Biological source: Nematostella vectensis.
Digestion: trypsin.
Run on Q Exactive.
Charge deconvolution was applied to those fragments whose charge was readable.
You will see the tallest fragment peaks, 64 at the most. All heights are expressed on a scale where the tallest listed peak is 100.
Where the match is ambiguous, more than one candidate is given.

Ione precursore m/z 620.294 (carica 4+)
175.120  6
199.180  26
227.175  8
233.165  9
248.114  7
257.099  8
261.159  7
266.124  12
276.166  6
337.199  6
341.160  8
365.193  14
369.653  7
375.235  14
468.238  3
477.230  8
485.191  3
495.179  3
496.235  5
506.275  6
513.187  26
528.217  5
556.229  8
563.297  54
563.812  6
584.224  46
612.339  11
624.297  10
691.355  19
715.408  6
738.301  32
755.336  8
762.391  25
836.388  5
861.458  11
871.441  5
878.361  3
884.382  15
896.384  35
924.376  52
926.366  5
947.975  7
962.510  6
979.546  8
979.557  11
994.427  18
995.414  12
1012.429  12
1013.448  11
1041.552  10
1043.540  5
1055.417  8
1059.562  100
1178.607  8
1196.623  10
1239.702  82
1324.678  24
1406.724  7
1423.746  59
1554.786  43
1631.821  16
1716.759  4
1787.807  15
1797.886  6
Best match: (cam)-C(cam)GTHAPGWMVGAHPTVAQGMVTR, 45% or C(cam)GTH(cam)APGWMVGAHPTVAQGMVTR, 30%
Observed mass: 2477.147 Da
Annotation, taking the likeliest candidate: 175.12 -> y1, 276.17 -> y2, 375.24 -> y3, 506.28 -> y4, 563.30 -> y5, 691.36 -> y6, 762.39 -> y7, 861.46 -> y8, 962.51 -> y9, 1059.56 -> y10, 1196.62 -> y11, 1324.68 -> y13, 1423.75 -> y14, 1554.79 -> y15, 1797.89 -> y17, 947.98 -> y18^2+, 513.19 -> b4, 257.10 -> b4^2+, 584.22 -> b5, 738.30 -> b7, 369.65 -> b7^2+, 924.38 -> b8, 1055.42 -> b9, 528.22 -> b9^2+, 1716.76 -> b16, 1787.81 -> b17, 1041.55 -> y10-H2O, 1178.61 -> y11-H2O, 1406.72 -> y14-NH3, 495.18 -> b4-H2O, 485.19 -> a4, 556.23 -> a5, 896.38 -> a8, 266.12 -> internal GAH, 341.16 -> internal PGW, 365.19 -> internal VGAH